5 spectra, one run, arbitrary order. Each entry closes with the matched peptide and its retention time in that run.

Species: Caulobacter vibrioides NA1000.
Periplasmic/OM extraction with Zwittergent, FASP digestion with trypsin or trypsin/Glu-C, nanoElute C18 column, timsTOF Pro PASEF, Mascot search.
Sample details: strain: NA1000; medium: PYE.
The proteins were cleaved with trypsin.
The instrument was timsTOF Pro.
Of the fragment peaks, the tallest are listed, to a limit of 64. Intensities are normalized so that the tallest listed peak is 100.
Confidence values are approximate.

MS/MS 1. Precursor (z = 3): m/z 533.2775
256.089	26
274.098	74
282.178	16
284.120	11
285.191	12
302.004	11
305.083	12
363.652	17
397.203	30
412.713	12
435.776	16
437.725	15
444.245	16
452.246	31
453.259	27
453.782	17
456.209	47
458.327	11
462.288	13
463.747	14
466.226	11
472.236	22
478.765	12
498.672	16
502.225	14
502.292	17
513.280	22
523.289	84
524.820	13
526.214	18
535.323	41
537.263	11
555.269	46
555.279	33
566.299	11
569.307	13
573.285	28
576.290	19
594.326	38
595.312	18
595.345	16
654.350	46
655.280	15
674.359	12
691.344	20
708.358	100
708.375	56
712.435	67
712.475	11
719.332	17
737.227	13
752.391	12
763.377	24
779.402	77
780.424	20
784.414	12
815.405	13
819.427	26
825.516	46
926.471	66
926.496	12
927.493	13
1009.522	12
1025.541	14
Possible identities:
1. ASDVVTVFANAATGFK: 0.99
Interpreted peaks:
256.089	26	b3-18
274.098	74	b3
282.178	16	?
284.120	11	?
285.191	12	?
302.004	11	?
305.083	12	?
363.652	17	?
397.203	30	?
412.713	12	?
435.776	16	?
437.725	15	?
444.245	16	a5
452.246	31	y4
453.259	27	?
453.782	17	?
456.209	47	?
458.327	11	?
462.288	13	?
463.747	14	y9^2
466.226	11	?
472.236	22	b5
478.765	12	?
498.672	16	?
502.225	14	?
502.292	17	?
513.280	22	y10^2
523.289	84	y5
524.820	13	?
526.214	18	?
535.323	41	?
537.263	11	?
555.269	46	?
555.279	33	b6-18
566.299	11	?
569.307	13	?
573.285	28	b6
576.290	19	?
594.326	38	y6
595.312	18	?
595.345	16	?
654.350	46	b7-18
655.280	15	?
674.359	12	?
691.344	20	y7-17
708.358	100	?
708.375	56	y7
712.435	67	?
712.475	11	?
719.332	17	?
737.227	13	?
752.391	12	?
763.377	24	?
779.402	77	y8
780.424	20	?
784.414	12	?
815.405	13	?
819.427	26	b8
825.516	46	?
926.471	66	y9
926.496	12	?
927.493	13	?
1009.522	12	?
1025.541	14	y10
Recorded at 50.5 min

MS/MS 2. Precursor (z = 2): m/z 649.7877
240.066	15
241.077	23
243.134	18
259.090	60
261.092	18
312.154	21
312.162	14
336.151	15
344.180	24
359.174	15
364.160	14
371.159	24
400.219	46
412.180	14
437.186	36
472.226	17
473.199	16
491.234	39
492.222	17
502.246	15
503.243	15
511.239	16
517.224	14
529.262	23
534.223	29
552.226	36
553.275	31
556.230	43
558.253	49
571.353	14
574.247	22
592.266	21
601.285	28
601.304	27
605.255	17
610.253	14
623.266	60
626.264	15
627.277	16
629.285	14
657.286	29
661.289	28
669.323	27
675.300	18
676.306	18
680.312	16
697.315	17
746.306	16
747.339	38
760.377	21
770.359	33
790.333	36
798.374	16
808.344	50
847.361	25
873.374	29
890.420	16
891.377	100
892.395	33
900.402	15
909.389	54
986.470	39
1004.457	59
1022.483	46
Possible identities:
1. AYTDTAGQTLEE: 0.99
Interpreted peaks:
240.066	15	?
241.077	23	?
243.134	18	?
259.090	60	y2-18
261.092	18	?
312.154	21	?
312.162	14	?
336.151	15	b3
344.180	24	TLE internal
359.174	15	?
364.160	14	?
371.159	24	?
400.219	46	GQTL internal
412.180	14	?
437.186	36	?
472.226	17	?
473.199	16	?
491.234	39	y4
492.222	17	?
502.246	15	?
503.243	15	?
511.239	16	?
517.224	14	?
529.262	23	?
534.223	29	b5-18
552.226	36	b5
553.275	31	?
556.230	43	?
558.253	49	?
571.353	14	?
574.247	22	?
592.266	21	?
601.285	28	y5-18
601.304	27	?
605.255	17	b6-18
610.253	14	?
623.266	60	b6
626.264	15	?
627.277	16	?
629.285	14	?
657.286	29	?
661.289	28	?
669.323	27	?
675.300	18	?
676.306	18	y6
680.312	16	?
697.315	17	?
746.306	16	?
747.339	38	y7
760.377	21	?
770.359	33	?
790.333	36	b8-18
798.374	16	?
808.344	50	b8
847.361	25	?
873.374	29	?
890.420	16	?
891.377	100	b9-18
892.395	33	?
900.402	15	?
909.389	54	b9
986.470	39	?
1004.457	59	b10-18
1022.483	46	b10
Recorded at 23.1 min

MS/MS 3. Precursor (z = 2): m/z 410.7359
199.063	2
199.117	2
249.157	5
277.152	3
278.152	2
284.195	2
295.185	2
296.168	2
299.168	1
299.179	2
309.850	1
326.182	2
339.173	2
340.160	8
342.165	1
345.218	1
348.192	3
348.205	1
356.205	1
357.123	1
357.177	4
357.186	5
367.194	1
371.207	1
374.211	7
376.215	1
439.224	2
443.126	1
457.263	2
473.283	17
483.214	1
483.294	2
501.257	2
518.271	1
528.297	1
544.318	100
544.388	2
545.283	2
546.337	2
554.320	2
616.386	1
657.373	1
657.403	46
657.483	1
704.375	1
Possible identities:
1. YLAVQAR: 0.95
Interpreted peaks:
199.063	2	?
199.117	2	?
249.157	5	a2
277.152	3	b2
278.152	2	?
284.195	2	LAV internal
295.185	2	?
296.168	2	?
299.168	1	AVQ internal
299.179	2	?
309.850	1	?
326.182	2	?
339.173	2	?
340.160	8	?
342.165	1	?
345.218	1	?
348.192	3	b3
348.205	1	?
356.205	1	y3-18
357.123	1	?
357.177	4	?
357.186	5	y3-17
367.194	1	?
371.207	1	?
374.211	7	y3
376.215	1	?
439.224	2	?
443.126	1	?
457.263	2	?
473.283	17	y4
483.214	1	?
483.294	2	?
501.257	2	?
518.271	1	?
528.297	1	?
544.318	100	y5
544.388	2	?
545.283	2	?
546.337	2	?
554.320	2	?
616.386	1	?
657.373	1	?
657.403	46	y6
657.483	1	?
704.375	1	?
Recorded at 20.5 min

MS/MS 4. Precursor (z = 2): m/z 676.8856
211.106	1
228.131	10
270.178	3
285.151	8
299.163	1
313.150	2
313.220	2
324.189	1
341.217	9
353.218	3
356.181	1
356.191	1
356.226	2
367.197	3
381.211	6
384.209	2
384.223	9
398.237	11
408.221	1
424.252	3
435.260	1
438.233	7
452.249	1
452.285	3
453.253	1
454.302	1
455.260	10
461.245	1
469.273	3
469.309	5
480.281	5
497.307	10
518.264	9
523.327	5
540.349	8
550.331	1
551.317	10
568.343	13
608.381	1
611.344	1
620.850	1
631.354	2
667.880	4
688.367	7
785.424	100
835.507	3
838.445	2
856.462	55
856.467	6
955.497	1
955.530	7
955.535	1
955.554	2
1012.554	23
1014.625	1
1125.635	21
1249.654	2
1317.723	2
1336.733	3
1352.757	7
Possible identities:
1. INLGVAPGIGGTQR: 0.98
Interpreted peaks:
211.106	1	b2-17
228.131	10	b2
270.178	3	LGV internal
285.151	8	?
299.163	1	?
313.150	2	?
313.220	2	a3
324.189	1	b3-17
341.217	9	b3
353.218	3	?
356.181	1	?
356.191	1	?
356.226	2	?
367.197	3	?
381.211	6	b4-17
384.209	2	y8-18^2
384.223	9	NLGV internal
398.237	11	b4
408.221	1	?
424.252	3	?
435.260	1	?
438.233	7	?
452.249	1	?
452.285	3	?
453.253	1	?
454.302	1	?
455.260	10	?
461.245	1	y4
469.273	3	?
469.309	5	a5
480.281	5	b5-17
497.307	10	b5
518.264	9	y5
523.327	5	?
540.349	8	a6
550.331	1	b6-18
551.317	10	b6-17
568.343	13	b6
608.381	1	?
611.344	1	y13-18^2
620.850	1	?
631.354	2	y6
667.880	4	precursor-18^2
688.367	7	y7
785.424	100	y8
835.507	3	b9
838.445	2	y9-18
856.462	55	y9
856.467	6	?
955.497	1	?
955.530	7	y10
955.535	1	?
955.554	2	?
1012.554	23	y11
1014.625	1	?
1125.635	21	y12
1249.654	2	?
1317.723	2	?
1336.733	3	?
1352.757	7	precursor
Recorded at 32.7 min

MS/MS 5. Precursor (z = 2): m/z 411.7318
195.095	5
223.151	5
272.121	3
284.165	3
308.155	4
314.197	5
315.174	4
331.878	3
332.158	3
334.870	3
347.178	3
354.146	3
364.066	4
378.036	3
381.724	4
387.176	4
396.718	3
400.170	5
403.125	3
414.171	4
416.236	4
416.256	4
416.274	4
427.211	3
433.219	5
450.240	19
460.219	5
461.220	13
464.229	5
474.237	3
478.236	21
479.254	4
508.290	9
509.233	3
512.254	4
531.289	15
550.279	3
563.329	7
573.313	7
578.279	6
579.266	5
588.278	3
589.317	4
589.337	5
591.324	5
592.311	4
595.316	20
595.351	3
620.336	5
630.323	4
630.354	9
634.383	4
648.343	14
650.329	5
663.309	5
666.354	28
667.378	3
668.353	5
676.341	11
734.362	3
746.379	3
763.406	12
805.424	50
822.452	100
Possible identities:
1. RASYIGR: 0.99
Interpreted peaks:
195.095	5	?
223.151	5	?
272.121	3	?
284.165	3	?
308.155	4	?
314.197	5	?
315.174	4	b3
331.878	3	?
332.158	3	?
334.870	3	?
347.178	3	?
354.146	3	?
364.066	4	?
378.036	3	?
381.724	4	?
387.176	4	?
396.718	3	?
400.170	5	?
403.125	3	?
414.171	4	?
416.236	4	?
416.256	4	?
416.274	4	?
427.211	3	?
433.219	5	?
450.240	19	?
460.219	5	?
461.220	13	b4-17
464.229	5	?
474.237	3	?
478.236	21	b4
479.254	4	?
508.290	9	y4
509.233	3	?
512.254	4	?
531.289	15	?
550.279	3	?
563.329	7	a5
573.313	7	b5-18
578.279	6	?
579.266	5	?
588.278	3	?
589.317	4	?
589.337	5	?
591.324	5	b5
592.311	4	?
595.316	20	y5
595.351	3	?
620.336	5	?
630.323	4	?
630.354	9	?
634.383	4	?
648.343	14	b6
650.329	5	?
663.309	5	?
666.354	28	y6
667.378	3	?
668.353	5	?
676.341	11	?
734.362	3	?
746.379	3	?
763.406	12	?
805.424	50	?
822.452	100	precursor
Recorded at 14.5 min